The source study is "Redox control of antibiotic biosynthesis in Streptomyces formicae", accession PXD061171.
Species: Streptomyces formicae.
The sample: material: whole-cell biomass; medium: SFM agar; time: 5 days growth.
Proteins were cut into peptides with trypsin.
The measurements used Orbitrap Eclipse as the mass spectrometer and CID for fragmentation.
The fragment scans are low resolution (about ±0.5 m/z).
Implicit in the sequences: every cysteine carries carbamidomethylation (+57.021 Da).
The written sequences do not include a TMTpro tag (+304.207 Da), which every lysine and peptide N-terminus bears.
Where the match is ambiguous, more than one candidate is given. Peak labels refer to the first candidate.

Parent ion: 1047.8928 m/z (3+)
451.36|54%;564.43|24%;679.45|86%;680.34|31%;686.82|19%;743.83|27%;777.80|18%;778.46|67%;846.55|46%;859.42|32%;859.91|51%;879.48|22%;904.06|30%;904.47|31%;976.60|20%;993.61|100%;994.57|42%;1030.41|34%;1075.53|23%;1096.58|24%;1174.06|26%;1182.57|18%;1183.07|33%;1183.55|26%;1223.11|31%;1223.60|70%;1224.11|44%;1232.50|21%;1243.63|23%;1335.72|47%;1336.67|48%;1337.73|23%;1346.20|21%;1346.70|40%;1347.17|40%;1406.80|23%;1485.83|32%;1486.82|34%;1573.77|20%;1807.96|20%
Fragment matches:
* 451.36 = y1
* 564.43 = y2
* 679.45 = y3
* 778.46 = y4
* 879.48 = y5
* 993.61 = y6
* 1335.72 = y10
* 1406.80 = y11
* 846.55 = b6
* 1096.58 = b8
* 1243.63 = b9
* 686.82 = b10^2
* 1485.83 = b11
* 904.06 = b14^2
* 1075.53 = b18^2
* 1183.07 = b20^2
* 976.60 = y6-NH3
* 777.80 = b12-H2O^2
* 859.42 = b13-H2O^2
* 1223.11 = b21-H2O^2
* 1174.06 = b20-H2O^2 or b20-NH3^2
* 1232.50 = b21^2 or y20-NH3^2
* 1346.20 = b23^2 or y23-H2O^2
* 680.34 = y3 13C
* 994.57 = y6 13C
* 1486.82 = b11 13C
Candidate sequences:
1. QTAGAISYFELSYAGDGINTVDLK - confident
Modified residues: only the fixed ones; Chemical formula: C129[13C]14H223N29[15N]4O45; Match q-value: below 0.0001